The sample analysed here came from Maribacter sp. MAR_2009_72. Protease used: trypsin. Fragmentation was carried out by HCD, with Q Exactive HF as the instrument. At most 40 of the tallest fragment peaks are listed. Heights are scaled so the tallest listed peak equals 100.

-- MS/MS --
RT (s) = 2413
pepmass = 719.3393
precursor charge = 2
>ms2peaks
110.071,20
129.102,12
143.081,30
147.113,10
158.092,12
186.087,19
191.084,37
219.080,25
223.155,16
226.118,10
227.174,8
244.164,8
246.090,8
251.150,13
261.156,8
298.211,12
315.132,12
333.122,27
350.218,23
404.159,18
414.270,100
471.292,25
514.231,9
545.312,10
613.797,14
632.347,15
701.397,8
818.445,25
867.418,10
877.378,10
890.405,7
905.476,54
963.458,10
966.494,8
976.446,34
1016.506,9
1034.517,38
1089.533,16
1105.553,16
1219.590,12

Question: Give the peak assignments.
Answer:
m/z 147.113: y(1) +K
m/z 414.270: y(4) +PGI
m/z 545.312: y(5) +M
m/z 632.347: y(6) +S
m/z 818.445: y(8) +VS
m/z 905.476: y(9) +S
m/z 1034.517: y(10) +E
m/z 1105.553: y(11) +A
m/z 1219.590: y(12) +N
m/z 219.080: b(2) +SM
m/z 333.122: b(3) +N
m/z 404.159: b(4) +A
m/z 129.102: y(1)-H2O
m/z 1016.506: y(10)-H2O
m/z 191.084: a(2)
m/z 158.092: int(NA-CO)
m/z 186.087: int(NA)
m/z 246.090: int(MN)
m/z 315.132: int(NAE)

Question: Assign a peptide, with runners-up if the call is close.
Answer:
#1 SMNAESVSSMPGIK - almost certain, 99%

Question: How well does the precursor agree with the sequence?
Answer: m/z calculated: 719.3393. Resulting error: +0.1 ppm.

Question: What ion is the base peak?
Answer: m/z 414.270: y(4), the last 4 residues (PGIK), charge 1+.

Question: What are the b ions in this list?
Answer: b2, b3 and b4.